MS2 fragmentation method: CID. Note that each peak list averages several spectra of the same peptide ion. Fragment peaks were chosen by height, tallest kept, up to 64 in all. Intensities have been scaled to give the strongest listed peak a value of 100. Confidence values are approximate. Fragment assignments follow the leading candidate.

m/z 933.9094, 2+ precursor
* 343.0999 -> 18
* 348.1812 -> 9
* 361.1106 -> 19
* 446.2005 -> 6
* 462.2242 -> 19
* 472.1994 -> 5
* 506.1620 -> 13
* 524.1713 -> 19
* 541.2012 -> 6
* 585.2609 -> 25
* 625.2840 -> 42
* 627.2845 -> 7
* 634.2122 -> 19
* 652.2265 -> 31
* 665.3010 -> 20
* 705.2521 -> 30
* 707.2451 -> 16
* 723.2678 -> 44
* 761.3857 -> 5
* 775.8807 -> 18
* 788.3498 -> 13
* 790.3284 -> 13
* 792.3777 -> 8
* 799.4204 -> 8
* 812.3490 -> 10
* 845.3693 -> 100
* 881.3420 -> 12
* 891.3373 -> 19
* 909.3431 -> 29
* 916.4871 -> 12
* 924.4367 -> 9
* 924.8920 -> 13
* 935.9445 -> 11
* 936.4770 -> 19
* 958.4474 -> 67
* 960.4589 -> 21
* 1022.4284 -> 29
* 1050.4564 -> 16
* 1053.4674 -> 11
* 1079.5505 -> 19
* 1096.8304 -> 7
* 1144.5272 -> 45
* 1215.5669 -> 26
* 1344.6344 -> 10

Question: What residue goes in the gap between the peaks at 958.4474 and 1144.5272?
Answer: The gap equals 186.0798 and corresponds to tryptophan (W), which has a residue mass of 186.0793.

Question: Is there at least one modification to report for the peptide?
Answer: Yes, list carbamidomethylation on C2.

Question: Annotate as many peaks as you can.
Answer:
  845.3693 y7
  958.4474 y8
  1144.5272 y9
  723.2678 b6
  625.2840 y5
  652.2265 b5
  705.2521 b6-H2O
  1022.4284 b8
  909.3431 b7
  1215.5669 y10
  891.3373 b7-H2O
  462.2242 y4
  634.2122 b5-H2O
  524.1713 b4
  361.1106 b3
  343.0999 b3-H2O
  924.8920 precursor-H2O^2
  788.3498 y6
  506.1620 b4-H2O
  881.3420 a7
  348.1812 y3

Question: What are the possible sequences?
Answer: EC[Carbamidomethyl]AYQAWLGYYNSNK - 0.99